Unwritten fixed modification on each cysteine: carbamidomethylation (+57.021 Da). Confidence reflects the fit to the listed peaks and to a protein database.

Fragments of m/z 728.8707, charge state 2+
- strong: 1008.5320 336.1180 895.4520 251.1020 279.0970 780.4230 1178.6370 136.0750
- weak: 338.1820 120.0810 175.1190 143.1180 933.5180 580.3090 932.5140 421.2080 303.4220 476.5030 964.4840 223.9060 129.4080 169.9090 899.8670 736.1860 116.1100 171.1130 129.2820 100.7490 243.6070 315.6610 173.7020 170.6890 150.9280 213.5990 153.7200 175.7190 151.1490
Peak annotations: 175.1190 [y1] | 338.1820 [y2] | 580.3090 [y4] | 780.4230 [y6] | 895.4520 [y7] | 1008.5320 [y8] | 1178.6370 [y10] | 279.0970 [b2] | 336.1180 [b3] | 251.1020 [a2] | 143.1180 [int. GI-28] | 171.1130 [int. GI] | 136.0750 [immonium Y]
Proposed sequence: DYGIIDTVLEYR (0.99)
Modified residues: none | Matched intensity: 73% | Bonds covered: 8 of 11 | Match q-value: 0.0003 | Protein: ATP-dependent Clp protease proteolytic subunit 2 (clpP2, P9WPC3) | Protein positions: 196-207 | Species: Mycobacterium tuberculosis | Neutral mass: 1455.727 Da | Order not fixed by the main ion series: D1-Y2, T7-V8, L9-E10

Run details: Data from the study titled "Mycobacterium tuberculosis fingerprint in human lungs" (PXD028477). Species listed for the study: Homo sapiens and Mycobacterium tuberculosis H37Rv. Sample details: material: exhaled breath condensate; extract: total protein, trypsin digest. Protein cleavage by trypsin. The instrument was Q Exactive HF-X.